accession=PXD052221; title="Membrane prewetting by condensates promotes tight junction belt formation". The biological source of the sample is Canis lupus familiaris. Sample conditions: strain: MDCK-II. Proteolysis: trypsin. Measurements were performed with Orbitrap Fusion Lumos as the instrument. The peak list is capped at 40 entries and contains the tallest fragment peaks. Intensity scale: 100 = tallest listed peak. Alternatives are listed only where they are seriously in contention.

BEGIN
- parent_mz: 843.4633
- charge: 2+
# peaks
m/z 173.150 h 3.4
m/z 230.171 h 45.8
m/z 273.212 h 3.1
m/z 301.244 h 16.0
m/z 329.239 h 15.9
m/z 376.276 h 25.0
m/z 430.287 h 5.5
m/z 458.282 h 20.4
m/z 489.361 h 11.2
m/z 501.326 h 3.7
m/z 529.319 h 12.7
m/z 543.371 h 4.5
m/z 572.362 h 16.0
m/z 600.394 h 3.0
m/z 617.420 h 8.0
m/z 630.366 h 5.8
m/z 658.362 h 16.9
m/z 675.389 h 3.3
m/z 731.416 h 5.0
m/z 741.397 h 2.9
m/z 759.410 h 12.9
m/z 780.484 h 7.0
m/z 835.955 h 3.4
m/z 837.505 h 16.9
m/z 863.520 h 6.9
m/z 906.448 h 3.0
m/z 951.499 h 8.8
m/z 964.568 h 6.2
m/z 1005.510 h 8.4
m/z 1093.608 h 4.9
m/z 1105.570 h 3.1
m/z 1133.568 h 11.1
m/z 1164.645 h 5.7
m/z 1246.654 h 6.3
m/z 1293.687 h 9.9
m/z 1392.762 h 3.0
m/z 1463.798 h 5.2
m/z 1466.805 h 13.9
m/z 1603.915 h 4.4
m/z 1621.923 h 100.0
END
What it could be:
  [+229.1629]-VEAETM[+15.9949]YQIK[+229.1629] 99%
Chemical formula: C69[13C]8H126N14[15N]2O23S; Calculated mass: 1684.9112 Da; Precursor error: +0.5 ppm; Explained intensity: 60%; Measured neutral mass: 1684.912 Da; Stretches of unproven order: none
Interpreted peaks: whole tag = 230.17, a1 = 301.24, b1 = 329.24, y1 = 376.28, a2 = 430.29, b2 = 458.28, y2 = 489.36, a3 = 501.33, b3 = 529.32, y3-NH3 = 600.39, y3 = 617.42, a4 = 630.37, b4 = 658.36, a5 = 731.42, b5-H2O = 741.40, b5 = 759.41, y4 = 780.48, y5-CH4SO = 863.52, b6 = 906.45, y6-CH4SO = 964.57, b7-CH4SO = 1005.51, y7-CH4SO = 1093.61, b8-CH4SO = 1133.57, y8-CH4SO = 1164.65, b9-CH4SO = 1246.65, y9-CH4SO = 1293.69